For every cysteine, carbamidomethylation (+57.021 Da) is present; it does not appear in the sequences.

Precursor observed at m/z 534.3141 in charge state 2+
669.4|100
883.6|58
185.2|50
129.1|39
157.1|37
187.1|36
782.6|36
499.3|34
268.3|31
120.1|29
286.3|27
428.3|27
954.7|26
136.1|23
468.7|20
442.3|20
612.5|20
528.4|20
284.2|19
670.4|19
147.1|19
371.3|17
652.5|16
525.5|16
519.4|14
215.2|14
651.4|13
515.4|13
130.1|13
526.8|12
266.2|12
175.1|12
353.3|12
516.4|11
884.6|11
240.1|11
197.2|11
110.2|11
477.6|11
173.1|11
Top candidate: IATLGLAGSHK
Confidence: firm
Mods: none
Elemental formula: C47H82N14O14
Theoretical neutral mass: 1066.6135 Da
Cleavages seen: 10 of 10
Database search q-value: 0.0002
Protein match: 4-hydroxy-3-methylbut-2-en-1-yl diphosphate synthase (flavodoxin) (ispG, P57374)
Location: 316-326
Order taken from the database: none
Ion assignments:
Imm-H 110.2
y1-H2O 129.1
y1 147.1
a2 157.1
b2 185.2
y2-H2O 266.2
b3-H2O 268.3
y2 284.2
b3 286.3
y3-H2O 353.3
y3 371.3
y4 428.3
y9++ 442.3
y5 499.3
precursor-H2O++ 525.5
y6 612.5
y7-H2O 651.4
y7-NH3 652.5
y7 669.4
y7 iso1 670.4
y8 782.6
y9 883.6
y9 iso1 884.6
y10 954.7

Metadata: The sample was sourced from Buchnera aphidicola str. APS (Acyrthosiphon pisum). Tests a procedure to isolate flagellum basal body complexes from the membrane of the aphid endosymbiont Buchnera aphidicola. Samples were taken at five successive purification steps (lysate, pH 10, first spin, third spin, final pellet) and analysed by proteomics to follow the enrichment of flagellum-related proteins. Sample details: strain: APS (symbiont of Acyrthosiphon pisum); material: Buchnera cells isolated from pea aphids; host: Acyrthosiphon pisum line LSR1, 4th instar. Proteins were proteolysed with trypsin. Measurements were performed with Orbitrap Fusion as the instrument. Fragments were measured at unit resolution, so match them within 0.5 m/z.